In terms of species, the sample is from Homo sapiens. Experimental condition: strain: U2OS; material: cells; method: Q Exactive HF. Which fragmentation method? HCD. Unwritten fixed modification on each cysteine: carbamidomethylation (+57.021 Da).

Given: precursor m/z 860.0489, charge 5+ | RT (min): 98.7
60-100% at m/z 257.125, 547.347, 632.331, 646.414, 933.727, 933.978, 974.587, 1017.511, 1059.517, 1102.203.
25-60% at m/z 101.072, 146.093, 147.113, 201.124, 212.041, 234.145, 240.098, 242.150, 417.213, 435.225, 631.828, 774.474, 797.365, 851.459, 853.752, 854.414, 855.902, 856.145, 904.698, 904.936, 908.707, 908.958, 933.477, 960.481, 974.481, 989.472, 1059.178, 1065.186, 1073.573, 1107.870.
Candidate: CRRLSSFIVKENEQQPDHTNRGTTEPLQISQVSLISK
Probability correct: 60%
Runners-up: none found
Peak labels: 101.072 immonium Q | 147.113 y1 | 234.145 y2 | 547.347 y5 | 646.414 y6 | 774.474 y7 | 974.587 y9